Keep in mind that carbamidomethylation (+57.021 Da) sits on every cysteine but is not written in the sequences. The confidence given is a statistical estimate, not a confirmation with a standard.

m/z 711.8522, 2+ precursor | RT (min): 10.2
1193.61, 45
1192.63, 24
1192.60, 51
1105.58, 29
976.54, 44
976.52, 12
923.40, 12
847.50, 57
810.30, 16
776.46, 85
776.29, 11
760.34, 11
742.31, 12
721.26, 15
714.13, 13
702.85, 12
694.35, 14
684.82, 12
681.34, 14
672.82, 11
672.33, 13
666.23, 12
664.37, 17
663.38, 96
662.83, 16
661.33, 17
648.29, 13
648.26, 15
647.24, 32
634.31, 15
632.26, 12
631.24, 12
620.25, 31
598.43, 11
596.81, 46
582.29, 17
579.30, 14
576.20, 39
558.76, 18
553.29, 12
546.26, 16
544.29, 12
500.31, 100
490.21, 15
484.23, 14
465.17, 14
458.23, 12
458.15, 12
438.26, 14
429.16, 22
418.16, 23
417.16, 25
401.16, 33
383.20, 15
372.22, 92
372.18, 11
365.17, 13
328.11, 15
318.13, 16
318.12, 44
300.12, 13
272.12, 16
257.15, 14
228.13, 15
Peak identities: 372.22 y4, 500.31 y5 +K, 663.38 y6 +Y, 776.46 y7 +L, 847.50 y8 +A, 976.54 y9 +E, 1105.58 y10 +E, 553.29 y10²⁺, 1192.63 y11 +S, 596.81 y11²⁺, 661.33 y12²⁺ +E, 318.13 b3 +TES, 576.20 b5 +EE, 647.24 b6 +A, 760.34 b7 +L, 923.40 b8 +Y, 544.29 y10-H2O²⁺, 300.12 b3-H2O, 429.16 b4-H2O, 742.31 b7-H2O, 702.85 parent-H2O²⁺
Candidates, best first:
1. TESEEALYKPGAK [0.99]
Mods: none
Calculated monoisotopic mass: 1421.7038 Da
Mass error: -9.8 ppm
Intensity explained: 51%
Bond coverage: 9 of 12
Observed mass: 1421.690 Da
Termini: one end was not made by the enzyme
Residues the ladder does not order: P10-K13

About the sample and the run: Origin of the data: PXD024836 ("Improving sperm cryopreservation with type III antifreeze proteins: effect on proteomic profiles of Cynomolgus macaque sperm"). The sample: organism: Macaca fascicularis; material: sperm. Protease for the digest: trypsin. The instrument used was timsTOF Pro.